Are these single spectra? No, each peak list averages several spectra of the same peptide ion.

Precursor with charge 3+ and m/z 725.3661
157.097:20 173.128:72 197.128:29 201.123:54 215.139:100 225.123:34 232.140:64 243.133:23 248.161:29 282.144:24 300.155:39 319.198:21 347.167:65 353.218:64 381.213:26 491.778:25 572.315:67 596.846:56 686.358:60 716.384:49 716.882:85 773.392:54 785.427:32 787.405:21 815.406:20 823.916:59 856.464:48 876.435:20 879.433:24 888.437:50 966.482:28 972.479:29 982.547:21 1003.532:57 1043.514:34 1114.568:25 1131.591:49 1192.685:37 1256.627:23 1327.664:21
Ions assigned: y2 = 232.140; y3 = 347.167; y5 = 572.315; y7 = 785.427; y8 = 856.464; y9 = 1003.532; y10 = 1131.591; y15++ = 773.392; y16++ = 823.916; y17++ = 888.437; y19++ = 966.482; b2 = 243.133; b3 = 300.155; y10-NH3 = 1114.568; y12-NH3 = 1327.664; y16-NH3++ = 815.406; y17-H2O++ = 879.433; b2-H2O = 225.123; b3-H2O = 282.144; b4-H2O = 381.213; a2 = 215.139; int GV = 157.097
What it could be:
1) EIGVETGGSNVQFAVNPKN(deam)GR (very strong)
Modified residues: deamidation on N19
Chemical formula: C92H148N28O33
Source protein: Carbamoyl phosphate synthase large chain (carB, P00968)
Organism: Escherichia coli
Residues whose order the peaks leave open: E1-I2, G7-V11, V15-N16, P17-K18, G20-R21

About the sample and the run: Derived from Escherichia coli. Note that fragmentation was by HCD.